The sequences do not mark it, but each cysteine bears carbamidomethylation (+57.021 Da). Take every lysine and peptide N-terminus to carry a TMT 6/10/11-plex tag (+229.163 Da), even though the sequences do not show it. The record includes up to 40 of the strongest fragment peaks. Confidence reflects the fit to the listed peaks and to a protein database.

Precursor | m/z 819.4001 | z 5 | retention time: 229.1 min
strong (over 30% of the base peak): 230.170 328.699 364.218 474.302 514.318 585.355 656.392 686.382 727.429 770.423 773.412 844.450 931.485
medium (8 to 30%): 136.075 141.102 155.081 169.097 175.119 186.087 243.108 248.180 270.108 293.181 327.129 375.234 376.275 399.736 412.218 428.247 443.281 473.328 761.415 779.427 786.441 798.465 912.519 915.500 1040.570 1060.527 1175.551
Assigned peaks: 175.119 (y1+ +R), 443.281 (b3+ +AAA), 514.318 (b4+ +A), 585.355 (b5+ +A), 656.392 (b6+ +A), 727.429 (b7+ +A), 186.087 (internal GAG), 243.108 (internal GAGG), 230.170 (whole tag)
Candidate: AAAAAAAGEAGAGGS(+79.97)GGAKGAAGGGGGLRVS(+79.97)ALVEWALT(+79.97)R
Reliability: 0.30
Observed mass: 4091.964 Da

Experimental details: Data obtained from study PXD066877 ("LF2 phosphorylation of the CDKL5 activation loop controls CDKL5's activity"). Sample: Chlamydomonas reinhardtii. The sample: method: TMT 6-plex, Q Exactive Plus. The proteins underwent trypsin digestion. The technique used to fragment the peptides was HCD.